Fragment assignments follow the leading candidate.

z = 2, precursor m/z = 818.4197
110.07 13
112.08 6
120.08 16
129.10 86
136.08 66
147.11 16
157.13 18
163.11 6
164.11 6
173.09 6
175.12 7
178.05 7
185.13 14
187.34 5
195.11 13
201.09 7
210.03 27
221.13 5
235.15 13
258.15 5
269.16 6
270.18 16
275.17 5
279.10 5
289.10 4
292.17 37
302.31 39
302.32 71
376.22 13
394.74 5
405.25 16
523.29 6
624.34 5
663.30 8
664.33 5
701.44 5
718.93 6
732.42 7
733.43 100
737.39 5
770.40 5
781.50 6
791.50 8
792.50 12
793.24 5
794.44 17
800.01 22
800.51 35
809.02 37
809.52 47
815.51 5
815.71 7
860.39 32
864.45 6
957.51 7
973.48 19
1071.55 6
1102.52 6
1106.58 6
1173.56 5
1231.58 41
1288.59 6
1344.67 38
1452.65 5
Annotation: immonium F 120.08, y1-H2O 129.10, immonium Y 136.08, y1 147.11, y2-NH3 258.15, y2 275.17, b2 292.17, y3 376.22, b3 405.25, y4 523.29, y5 624.34, y7 794.44, y8 957.51, y9 1071.55, y10 1231.58, y11 1344.67
Potential peptides: {"YKIC[Carbamidomethyl]NYGLTFTQK": "99%"}
Calculated mass: 1634.8127 Da | Measured neutral mass: 1634.825 Da | Order taken from the database: Y1-K2, G7-L8

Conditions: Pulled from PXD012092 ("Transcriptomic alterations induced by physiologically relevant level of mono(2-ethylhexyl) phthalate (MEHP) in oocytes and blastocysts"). Source organism: Bos taurus. Conditions of this sample: material: in vitro matured oocytes (pool of 200). Proteolysis was carried out with trypsin. Spectra were acquired on Q Exactive.